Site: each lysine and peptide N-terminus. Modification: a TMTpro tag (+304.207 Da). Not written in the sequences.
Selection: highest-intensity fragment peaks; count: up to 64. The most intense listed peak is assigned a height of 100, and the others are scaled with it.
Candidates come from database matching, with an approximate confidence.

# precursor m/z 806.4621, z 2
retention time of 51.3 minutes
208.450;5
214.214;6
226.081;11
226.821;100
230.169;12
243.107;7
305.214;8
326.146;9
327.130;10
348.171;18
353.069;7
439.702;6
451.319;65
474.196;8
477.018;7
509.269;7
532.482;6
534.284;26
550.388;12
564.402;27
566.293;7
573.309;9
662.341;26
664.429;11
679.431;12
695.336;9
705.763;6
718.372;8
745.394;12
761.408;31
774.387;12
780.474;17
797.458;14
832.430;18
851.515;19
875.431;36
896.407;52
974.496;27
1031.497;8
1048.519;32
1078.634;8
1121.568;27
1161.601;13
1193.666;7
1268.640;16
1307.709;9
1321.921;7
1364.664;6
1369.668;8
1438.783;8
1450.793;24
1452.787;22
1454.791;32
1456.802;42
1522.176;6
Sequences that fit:
1. NDQVATDLK, 99%
Precursor error: -1.8 ppm
Matched intensity: 33%
Bond coverage: 8 of 8
Neutral mass: 1610.910 Da
Matched peaks:
208.450;5 [unassigned]
214.214;6 [unassigned]
226.081;11 [unassigned]
226.821;100 [unassigned]
230.169;12 [unassigned]
243.107;7 [unassigned]
305.214;8 [intact tag]
326.146;9 [unassigned]
327.130;10 [unassigned]
348.171;18 [unassigned]
353.069;7 [unassigned]
439.702;6 [unassigned]
451.319;65 [y1+]
474.196;8 [unassigned]
477.018;7 [unassigned]
509.269;7 [unassigned]
532.482;6 [unassigned]
534.284;26 [b2+]
550.388;12 [unassigned]
564.402;27 [y2+]
566.293;7 [unassigned]
573.309;9 [unassigned]
662.341;26 [b3+]
664.429;11 [unassigned]
679.431;12 [y3+]
695.336;9 [unassigned]
705.763;6 [unassigned]
718.372;8 [unassigned]
745.394;12 [unassigned]
761.408;31 [b4+]
774.387;12 [unassigned]
780.474;17 [y4+]
797.458;14 [precursor-H2O++]
832.430;18 [unassigned]
851.515;19 [y5+]
875.431;36 [unassigned]
896.407;52 [unassigned]
974.496;27 [unassigned]
1031.497;8 [b7-NH3+]
1048.519;32 [b7+]
1078.634;8 [y7+]
1121.568;27 [unassigned]
1161.601;13 [b8+]
1193.666;7 [y8+]
1268.640;16 [unassigned]
1307.709;9 [unassigned]
1321.921;7 [unassigned]
1364.664;6 [unassigned]
1369.668;8 [unassigned]
1438.783;8 [unassigned]
1450.793;24 [unassigned]
1452.787;22 [unassigned]
1454.791;32 [unassigned]
1456.802;42 [unassigned]
1522.176;6 [unassigned]

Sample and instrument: Proteolytic enzyme: trypsin. Run on Orbitrap Fusion Lumos.